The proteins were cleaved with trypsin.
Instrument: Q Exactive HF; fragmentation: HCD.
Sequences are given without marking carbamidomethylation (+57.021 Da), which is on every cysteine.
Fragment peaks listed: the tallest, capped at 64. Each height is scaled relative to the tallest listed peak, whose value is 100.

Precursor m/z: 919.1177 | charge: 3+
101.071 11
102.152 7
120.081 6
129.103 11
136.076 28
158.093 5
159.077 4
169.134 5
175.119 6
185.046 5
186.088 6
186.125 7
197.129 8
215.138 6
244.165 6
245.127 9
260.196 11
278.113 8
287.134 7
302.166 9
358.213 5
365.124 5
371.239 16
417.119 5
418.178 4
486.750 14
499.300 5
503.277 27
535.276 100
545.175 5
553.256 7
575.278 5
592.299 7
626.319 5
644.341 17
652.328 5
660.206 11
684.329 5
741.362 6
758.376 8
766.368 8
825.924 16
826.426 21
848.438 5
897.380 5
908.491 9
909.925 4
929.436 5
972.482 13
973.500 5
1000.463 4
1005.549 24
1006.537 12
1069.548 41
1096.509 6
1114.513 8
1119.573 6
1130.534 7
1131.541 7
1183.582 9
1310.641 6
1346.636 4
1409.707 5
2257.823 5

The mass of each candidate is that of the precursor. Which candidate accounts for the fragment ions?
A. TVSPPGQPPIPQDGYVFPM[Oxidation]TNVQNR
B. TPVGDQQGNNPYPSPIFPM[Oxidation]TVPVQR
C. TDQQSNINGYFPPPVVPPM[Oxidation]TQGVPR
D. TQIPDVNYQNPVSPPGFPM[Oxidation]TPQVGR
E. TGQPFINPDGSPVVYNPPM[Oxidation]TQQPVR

The answer is E.

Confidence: near certain
Annotation: 101.071 is imm. Q, 120.081 is imm. F, 136.076 is imm. Y, 158.093 is y1-NH3, 159.077 is b2, 169.134 is PV-CO internal, 175.119 is y1, 186.088 is GQ internal, 186.125 is y3++, 197.129 is PV internal, 245.127 is PF internal, 278.113 is YN internal, 287.134 is b3, 358.213 is PFI internal, 371.239 is y3, 486.750 is y8++, 499.300 is y4, 503.277 is y9-CH4SO++, 535.276 is y9++, 592.299 is y10++, 626.319 is b6-H2O, 644.341 is b6, 741.362 is b7-NH3, 758.376 is b7, 908.491 is y8-CH4SO, 972.482 is y8, 1005.549 is y9-CH4SO, 1069.548 is y9, 1096.509 is b11-H2O, 1114.513 is b11, 1183.582 is y10, 1310.641 is b13, 1346.636 is y11, 1409.707 is b14